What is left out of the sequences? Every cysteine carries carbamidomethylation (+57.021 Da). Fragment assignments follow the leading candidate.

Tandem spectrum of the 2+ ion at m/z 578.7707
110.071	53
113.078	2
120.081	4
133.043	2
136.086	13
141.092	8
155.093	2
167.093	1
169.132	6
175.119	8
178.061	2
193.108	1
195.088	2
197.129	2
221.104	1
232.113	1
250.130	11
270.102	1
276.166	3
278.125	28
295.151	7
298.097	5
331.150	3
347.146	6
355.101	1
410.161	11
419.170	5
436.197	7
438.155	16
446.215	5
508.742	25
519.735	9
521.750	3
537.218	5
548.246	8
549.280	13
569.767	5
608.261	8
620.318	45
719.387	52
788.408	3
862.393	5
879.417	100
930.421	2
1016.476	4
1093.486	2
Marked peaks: y1 +R at 175.119, y2 +T at 276.166, y3 +C at 436.197, y4 +L at 549.280, y5 +A at 620.318, y6 +V at 719.387, y7 +C at 879.417, y8 +H at 1016.476, y8++ at 508.742, b3 +[Delta:H(2)C(2)]-GGH at 278.125, b4 +C at 438.155, b5 +V at 537.218, b6 +A at 608.261, y3-NH3 at 419.170, y7-NH3 at 862.393, a3 at 250.130, a4 at 410.161, precursor-H2O++ at 569.767, internal-GH-CO at 167.093, internal-GH at 195.088, internal-HC-CO at 270.102, internal-HC at 298.097, Imm-H at 110.071, Imm-C(cam) at 133.043
Ranking:
1) [Delta:H(2)C(2)]-GGHCVALCTR (90%)
Calculated mass: 1155.5277 Da
Precursor error: -0.8 ppm
Cleavages seen: 8 of 9
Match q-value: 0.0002
Source protein: Bone marrow proteoglycan (PRG2, P13727)
Protein positions: 194-203
Measured neutral mass: 1155.527 Da
Order taken from the database: G1-G2

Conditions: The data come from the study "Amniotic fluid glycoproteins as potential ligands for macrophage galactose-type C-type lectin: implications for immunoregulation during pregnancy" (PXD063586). Source organism: Homo sapiens. Conditions of this sample: material: amniotic fluid. Peptides were generated by digestion with trypsin. Mass spectrometer used: Orbitrap Exploris 480.